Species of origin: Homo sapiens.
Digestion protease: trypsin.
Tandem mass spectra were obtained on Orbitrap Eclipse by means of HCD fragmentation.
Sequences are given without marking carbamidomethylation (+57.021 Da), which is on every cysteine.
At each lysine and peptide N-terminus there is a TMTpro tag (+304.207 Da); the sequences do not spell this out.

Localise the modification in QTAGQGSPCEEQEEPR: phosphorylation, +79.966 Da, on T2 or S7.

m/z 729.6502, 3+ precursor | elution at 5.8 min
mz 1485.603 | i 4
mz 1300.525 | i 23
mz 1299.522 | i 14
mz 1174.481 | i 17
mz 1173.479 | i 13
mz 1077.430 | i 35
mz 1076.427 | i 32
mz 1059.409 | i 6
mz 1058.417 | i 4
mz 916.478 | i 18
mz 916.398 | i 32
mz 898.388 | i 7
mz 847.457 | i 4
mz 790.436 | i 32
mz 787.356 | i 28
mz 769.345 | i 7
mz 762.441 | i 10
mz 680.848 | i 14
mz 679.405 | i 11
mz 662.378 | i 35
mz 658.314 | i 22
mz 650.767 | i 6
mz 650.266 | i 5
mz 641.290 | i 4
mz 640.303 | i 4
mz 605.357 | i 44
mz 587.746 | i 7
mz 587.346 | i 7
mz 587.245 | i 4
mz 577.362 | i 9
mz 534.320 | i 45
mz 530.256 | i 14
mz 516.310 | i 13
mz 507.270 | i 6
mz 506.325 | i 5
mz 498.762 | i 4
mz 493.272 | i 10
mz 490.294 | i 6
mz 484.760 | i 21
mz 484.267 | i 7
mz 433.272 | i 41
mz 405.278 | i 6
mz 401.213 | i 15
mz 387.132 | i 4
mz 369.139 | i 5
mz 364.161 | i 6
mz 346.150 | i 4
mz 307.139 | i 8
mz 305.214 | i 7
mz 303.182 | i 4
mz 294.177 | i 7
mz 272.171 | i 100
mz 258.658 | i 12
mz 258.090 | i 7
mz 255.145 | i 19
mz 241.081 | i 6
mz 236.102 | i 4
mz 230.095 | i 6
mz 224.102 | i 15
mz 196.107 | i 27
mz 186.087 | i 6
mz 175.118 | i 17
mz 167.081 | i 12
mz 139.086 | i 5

Site assignment: S7 (QTAGQGS[+79.9663]PCEEQEEPR). Ion evidence (b2 at 534.320, b3 at 605.357 and b4 at 662.378) fits S7, not T2.

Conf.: near certain
Interpreted peaks: y1 = 175.118, y2 = 272.171, y3 = 401.213, y4 = 530.256, y5 = 658.314, y6 = 787.356, y7 = 916.398, y8 = 1076.427, y9 = 1173.479, y9++ = 587.245, b1 = 433.272, b2 = 534.320, b3 = 605.357, b4 = 662.378, b5 = 790.436, b6 = 847.457, y2-NH3 = 255.145, y5-H2O = 640.303, y5-NH3 = 641.290, y6-H2O = 769.345, y7-H2O = 898.388, y8-H2O = 1058.417, y8-NH3 = 1059.409, y11-H3PO4 = 1299.522, y11-H3PO4++ = 650.266, b2-H2O = 516.310, b3-H2O = 587.346, b7-H3PO4 = 916.478, a1 = 405.278, a2 = 506.325, a3 = 577.362, a5 = 762.441, internal GQ = 186.087, internal PC-CO = 230.095, internal PC = 258.090, internal PCE = 387.132, tag ion = 305.214, y11-H3PO4++ 13C = 650.767, y8 13C = 1077.430, y9 13C = 1174.481